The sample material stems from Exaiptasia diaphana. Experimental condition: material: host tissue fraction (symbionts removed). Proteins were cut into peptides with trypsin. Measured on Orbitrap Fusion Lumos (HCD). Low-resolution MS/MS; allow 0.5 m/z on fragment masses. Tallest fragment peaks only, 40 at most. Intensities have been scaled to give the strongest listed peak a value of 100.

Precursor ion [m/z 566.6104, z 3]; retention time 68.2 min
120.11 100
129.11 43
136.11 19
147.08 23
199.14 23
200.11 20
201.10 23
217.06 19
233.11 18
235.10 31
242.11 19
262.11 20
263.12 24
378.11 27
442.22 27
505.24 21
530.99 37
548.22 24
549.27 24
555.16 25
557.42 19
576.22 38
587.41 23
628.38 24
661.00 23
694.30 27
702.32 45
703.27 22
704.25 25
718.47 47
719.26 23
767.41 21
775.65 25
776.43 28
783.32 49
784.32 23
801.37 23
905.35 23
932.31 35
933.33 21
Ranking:
* FDDFLKDLQANESR [0.99]
Modifications: none
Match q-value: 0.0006
From protein: Spectrin alpha chain (A0A913XIN2)
Residues: 195-208
Observed mass: 1696.809 Da
Residues the ladder does not order: F1-D2, D7-L8, N11-E12, S13-R14
Annotation: 262.11 y2, 505.24 y4, 576.22 y5, 704.25 y6, 932.31 y8, 530.99 y9^2, 587.41 y10^2, 661.00 y11^2, 718.47 y12^2, 263.12 b2, 378.11 b3, 235.10 a2, 120.11 imm(F), 933.33 y8 13C